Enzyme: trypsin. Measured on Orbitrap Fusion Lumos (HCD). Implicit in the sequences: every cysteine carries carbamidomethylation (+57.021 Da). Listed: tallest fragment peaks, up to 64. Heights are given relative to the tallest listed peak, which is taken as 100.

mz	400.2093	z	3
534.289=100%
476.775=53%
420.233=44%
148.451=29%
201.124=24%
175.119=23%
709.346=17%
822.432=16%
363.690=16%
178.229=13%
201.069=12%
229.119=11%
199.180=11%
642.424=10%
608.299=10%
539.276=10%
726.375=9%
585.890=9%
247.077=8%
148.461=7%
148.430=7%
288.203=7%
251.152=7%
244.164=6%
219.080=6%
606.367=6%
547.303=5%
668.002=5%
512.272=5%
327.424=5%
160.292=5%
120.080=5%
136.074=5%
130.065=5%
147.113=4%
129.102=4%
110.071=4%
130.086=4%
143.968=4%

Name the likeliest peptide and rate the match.
1. MDILTYMRR: almost certain

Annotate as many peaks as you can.
y1 +R = 175.119; y5 = 726.375; y5^2+ = 363.690; y6^2+ +L = 420.233; y7^2+ +I = 476.775; y8^2+ +D = 534.289; b2 +MD = 247.077; y4-NH3 = 608.299; y5-NH3 = 709.346; y6-NH3 = 822.432; a2 = 219.080; internal DI-CO = 201.124; internal DI = 229.119; Imm-Y = 136.074

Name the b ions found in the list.
b2.